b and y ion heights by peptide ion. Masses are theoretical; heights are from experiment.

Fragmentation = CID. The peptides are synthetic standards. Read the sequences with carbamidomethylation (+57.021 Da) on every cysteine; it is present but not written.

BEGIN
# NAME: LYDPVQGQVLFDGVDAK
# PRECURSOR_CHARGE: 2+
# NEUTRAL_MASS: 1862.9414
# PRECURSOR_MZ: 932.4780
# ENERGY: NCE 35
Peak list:
    333.177/3.0 y3
    392.182/5.0 b3
    482.261/2.0 y9++
    489.267/10.0 y5
    588.303/6.0 b5
    604.294/12.0 y6
    638.830/3.0 y12++
    716.361/15.0 b6
    736.891/100.0 y14++
    751.362/20.0 y7
    773.383/3.0 b7
    794.404/43.0 y15++
    864.446/23.0 y8
    875.936/4.0 y16++
    901.441/18.0 b8
    963.515/15.0 y9
    1000.510/12.0 b9
    1091.573/6.0 y10
    1113.594/12.0 b10
    1148.595/31.0 y11
    1260.662/11.0 b11
    1276.653/17.0 y12
    1375.722/10.0 y13
    1472.774/13.0 y14
    1531.779/4.0 b14
    1587.801/4.0 y15
    1646.806/4.0 b15
    1717.843/3.0 b16
END

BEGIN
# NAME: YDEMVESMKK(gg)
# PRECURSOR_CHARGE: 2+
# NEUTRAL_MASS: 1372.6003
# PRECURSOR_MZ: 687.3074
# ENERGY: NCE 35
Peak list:
    261.156/19.0 y1
    279.098/15.0 b2
    389.251/14.0 y2
    408.140/26.0 b3
    418.221/2.0 y6++
    483.741/33.0 y7++
    520.291/15.0 y3
    539.181/35.0 b4
    548.262/13.0 y8++
    557.233/1.0 b9++
    605.776/6.0 y9++
    607.323/56.0 y4
    638.249/26.0 b5
    736.366/100.0 y5
    767.292/12.0 b6
    835.434/56.0 y6
    854.324/4.0 b7
    966.475/21.0 y7
    985.364/7.0 b8
    1095.517/10.0 y8
    1113.459/8.0 b9
    1210.544/2.0 y9
END

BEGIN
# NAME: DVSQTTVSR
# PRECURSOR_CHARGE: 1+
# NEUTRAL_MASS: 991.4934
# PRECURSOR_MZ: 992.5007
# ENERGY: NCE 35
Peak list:
    462.267/2.0 y4
    531.241/2.0 b5
    563.315/2.0 y5
    632.289/1.0 b6
    691.373/2.0 y6
    778.405/4.0 y7
    877.474/100.0 y8
END

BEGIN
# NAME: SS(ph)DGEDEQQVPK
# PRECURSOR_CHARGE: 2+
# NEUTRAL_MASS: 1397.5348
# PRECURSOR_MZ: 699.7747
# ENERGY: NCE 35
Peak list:
    244.166/100.0 y2
    255.038/4.0 b2
    343.234/23.0 y3
    370.065/3.0 b3
    422.214/2.0 y7++
    427.086/3.0 b4
    471.293/14.0 y4
    515.246/10.0 y9++
    556.129/12.0 b5
    572.759/21.0 y10++
    599.351/23.0 y5
    671.156/7.0 b6
    728.394/15.0 y6
    800.198/3.0 b7
    843.421/48.0 y7
    928.257/5.0 b8
    972.463/6.0 y8
    1029.485/26.0 y9
    1056.315/10.0 b9
    1144.512/4.0 y10
    1155.384/57.0 b10
    1252.437/1.0 b11
END

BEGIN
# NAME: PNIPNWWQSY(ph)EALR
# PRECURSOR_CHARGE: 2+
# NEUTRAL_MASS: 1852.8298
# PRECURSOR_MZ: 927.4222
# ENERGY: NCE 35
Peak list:
    325.187/17.0 b3
    359.240/5.0 y3
    422.240/1.0 b4
    488.283/5.0 y4
    536.283/4.0 b5
    566.745/1.0 y8++
    659.784/2.0 y9++
    716.806/3.0 y10++
    722.362/13.0 b6
    731.312/7.0 y5
    765.332/87.0 y11++
    818.344/26.0 y6
    821.874/36.0 y12++
    878.896/20.0 y13++
    908.441/13.0 b7
    946.403/3.0 y7
    1036.500/7.0 b8
    1123.532/2.0 b9
    1132.482/40.0 y8
    1318.562/17.0 y9
    1366.562/1.0 b10
    1432.604/7.0 y10
    1495.604/4.0 b11
    1529.657/100.0 y11
    1566.641/2.0 b12
    1642.741/3.0 y12
    1679.725/6.0 b13
END

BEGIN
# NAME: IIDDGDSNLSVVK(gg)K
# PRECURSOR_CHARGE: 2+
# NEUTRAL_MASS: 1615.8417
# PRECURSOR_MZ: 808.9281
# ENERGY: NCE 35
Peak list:
    342.202/13.0 b3
    389.251/43.0 y2
    457.229/14.0 b4
    488.319/59.0 y3
    494.793/2.0 y8++
    514.251/2.0 b5
    580.817/12.0 y10++
    587.388/27.0 y4
    629.278/21.0 b6
    638.331/27.0 y11++
    674.420/73.0 y5
    695.844/100.0 y12++
    716.310/8.0 b7
    752.386/33.0 y13++
    787.504/28.0 y6
    830.353/8.0 b8
    901.547/22.0 y7
    943.437/17.0 b9
    988.579/50.0 y8
    1030.469/5.0 b10
    1103.605/14.0 y9
    1129.537/11.0 b11
    1160.627/42.0 y10
    1228.606/14.0 b12
    1275.654/17.0 y11
    1390.681/43.0 y12
    1470.743/16.0 b13
END

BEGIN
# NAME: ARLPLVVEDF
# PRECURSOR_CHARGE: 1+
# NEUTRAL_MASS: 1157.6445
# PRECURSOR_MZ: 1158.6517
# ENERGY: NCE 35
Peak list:
    608.293/1.0 y5
    650.435/2.0 b6
    721.377/2.0 y6
    749.503/2.0 b7
    818.429/3.0 y7
    878.546/22.0 b8
    931.513/1.0 y8
    993.573/100.0 b9
END

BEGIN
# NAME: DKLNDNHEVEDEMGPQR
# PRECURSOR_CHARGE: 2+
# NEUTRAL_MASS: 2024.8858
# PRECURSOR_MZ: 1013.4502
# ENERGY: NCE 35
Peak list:
    357.213/3.0 b3
    400.230/3.0 y3
    457.252/16.0 y4
    471.256/3.0 b4
    586.283/21.0 b5
    588.292/26.0 y5
    700.326/8.0 b6
    717.335/68.0 y6
    719.808/4.0 b12++
    720.812/3.0 y12++
    778.326/2.0 y13++
    813.839/1.0 b14++
    832.362/21.0 y7
    835.347/22.0 y14++
    837.385/11.0 b7
    891.889/33.0 y15++
    926.394/2.0 b16++
    955.937/100.0 y16++
    961.404/33.0 y8
    966.428/14.0 b8
    1060.473/30.0 y9
    1065.496/12.0 b9
    1189.515/24.0 y10
    1194.539/16.0 b10
    1309.566/37.0 b11
    1326.574/21.0 y11
    1438.608/9.0 b12
    1440.617/44.0 y12
    1555.644/8.0 y13
    1569.649/8.0 b13
    1626.670/3.0 b14
    1669.687/3.0 y14
    1851.781/2.0 b16
END